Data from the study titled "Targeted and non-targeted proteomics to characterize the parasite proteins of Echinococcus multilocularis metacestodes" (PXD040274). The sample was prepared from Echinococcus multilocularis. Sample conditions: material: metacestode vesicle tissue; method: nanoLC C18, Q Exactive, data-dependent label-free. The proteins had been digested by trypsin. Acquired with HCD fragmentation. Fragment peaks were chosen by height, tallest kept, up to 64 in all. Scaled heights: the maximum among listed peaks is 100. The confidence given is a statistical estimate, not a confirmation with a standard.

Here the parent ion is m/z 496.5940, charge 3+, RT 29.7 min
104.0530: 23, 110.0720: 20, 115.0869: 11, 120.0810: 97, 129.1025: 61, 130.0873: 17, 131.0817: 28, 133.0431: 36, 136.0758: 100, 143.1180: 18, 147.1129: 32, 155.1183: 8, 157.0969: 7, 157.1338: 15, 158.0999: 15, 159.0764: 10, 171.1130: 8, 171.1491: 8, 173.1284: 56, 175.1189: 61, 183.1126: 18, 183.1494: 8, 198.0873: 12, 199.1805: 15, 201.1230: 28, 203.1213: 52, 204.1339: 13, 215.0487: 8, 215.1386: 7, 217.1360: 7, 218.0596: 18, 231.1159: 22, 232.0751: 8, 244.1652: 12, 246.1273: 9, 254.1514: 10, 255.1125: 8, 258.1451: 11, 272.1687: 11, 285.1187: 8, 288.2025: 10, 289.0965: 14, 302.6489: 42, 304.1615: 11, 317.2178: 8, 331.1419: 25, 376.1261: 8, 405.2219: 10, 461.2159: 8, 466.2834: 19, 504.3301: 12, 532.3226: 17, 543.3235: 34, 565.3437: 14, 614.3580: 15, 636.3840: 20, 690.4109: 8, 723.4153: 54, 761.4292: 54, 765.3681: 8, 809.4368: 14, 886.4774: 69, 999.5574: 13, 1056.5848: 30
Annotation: 175.1189 (y1), 466.2834 (y3), 565.3437 (y4), 636.3840 (y5), 723.4153 (y6), 886.4774 (y7), 999.5574 (y8), 1056.5848 (y9), 201.1230 (b2), 765.3681 (b7), 183.1126 (b2-H2O), 254.1514 (b3-H2O), 173.1284 (a2), 244.1652 (a3), 258.1451 (internal SAV), 289.0965 (internal AC[+57.0215]G), 331.1419 (internal C[+57.0215]GL), 376.1261 (internal SAC[+57.0215]G), 133.0431 (imm C(cam)), 136.0758 (imm Y)
Interpretation: ISAC[+57.0215]GLYSAVYKR
Chance of being right: 99%
Mods: carbamidomethylation on C4 | Error: -0.0 ppm | Source protein: Serine:threonine protein phosphatase 2A 65 kDa (A0A068Y1G7) | Protein positions: 146-158 | Organism: Echinococcus multilocularis | Observed mass: 1486.760 Da